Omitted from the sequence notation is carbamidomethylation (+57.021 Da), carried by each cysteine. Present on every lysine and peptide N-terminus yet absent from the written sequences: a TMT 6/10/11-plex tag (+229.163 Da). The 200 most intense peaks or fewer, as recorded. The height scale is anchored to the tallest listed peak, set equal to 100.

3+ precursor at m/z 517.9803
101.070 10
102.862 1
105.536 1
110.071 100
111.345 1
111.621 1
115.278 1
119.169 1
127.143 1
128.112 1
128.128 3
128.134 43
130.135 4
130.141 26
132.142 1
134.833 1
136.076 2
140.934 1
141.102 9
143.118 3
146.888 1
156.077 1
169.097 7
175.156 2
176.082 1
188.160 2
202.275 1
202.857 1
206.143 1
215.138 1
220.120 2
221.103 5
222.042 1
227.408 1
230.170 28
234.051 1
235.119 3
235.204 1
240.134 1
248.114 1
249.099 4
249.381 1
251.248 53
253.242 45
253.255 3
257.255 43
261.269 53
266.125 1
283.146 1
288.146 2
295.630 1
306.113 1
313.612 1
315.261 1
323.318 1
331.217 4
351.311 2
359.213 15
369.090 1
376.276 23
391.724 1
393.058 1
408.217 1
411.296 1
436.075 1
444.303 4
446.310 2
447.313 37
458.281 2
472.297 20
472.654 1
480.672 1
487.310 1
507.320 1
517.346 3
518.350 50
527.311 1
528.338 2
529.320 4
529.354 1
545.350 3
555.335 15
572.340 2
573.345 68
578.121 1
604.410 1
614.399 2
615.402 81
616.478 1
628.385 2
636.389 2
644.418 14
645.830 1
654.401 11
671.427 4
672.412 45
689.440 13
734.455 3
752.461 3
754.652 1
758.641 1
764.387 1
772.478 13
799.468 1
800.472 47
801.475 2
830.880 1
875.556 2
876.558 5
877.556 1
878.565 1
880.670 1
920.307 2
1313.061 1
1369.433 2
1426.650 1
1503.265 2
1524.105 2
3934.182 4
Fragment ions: 376.28 y1 +K; 447.31 y2 +A; 615.40 y4 +PA; 752.46 y5 +H; 359.21 b1 +E; 472.30 b2 +I; 573.35 b3 +T; 672.41 b4 +V; 800.47 b5 +Q; 555.34 b3-18; 654.40 b4-18; 331.22 a1; 444.30 a2; 545.35 a3; 644.42 a4; 772.48 a5; 141.10 int. PA-28; 169.10 int. PA; 215.14 int. IT; 235.12 int. HP; 240.13 int. PAA; 266.13 int. QH; 101.07 imm. Q; 110.07 imm. H; 230.17 whole tag; 128.13 reporter; 128.13 reporter; 130.14 reporter; 130.14 reporter; 801.48 b5 M+1
Possible peptides:
1. EITVQHPAAK - confident, 99%
Calculated monoisotopic mass: 1550.9186 Da
Intensity explained: 62%
Cleavages seen: 8 of 9
From protein: T-complex protein 1 subunit gamma (MGAL_10B045518, A0A8B6E7D7)
Species: Mytilus galloprovincialis

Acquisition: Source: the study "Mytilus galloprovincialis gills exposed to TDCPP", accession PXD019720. This sample is of Mytilus galloprovincialis origin. The sample: run type: fraction series; material: gills; mixed conditions: control, solvent control (acetone) and TDCPP 10 µg/L at 7 and 28 days; extract: high pH reversed-phase peptide fraction; fraction: fraction 5. Protease for the digest: trypsin. Instrument | LTQ Orbitrap Elite.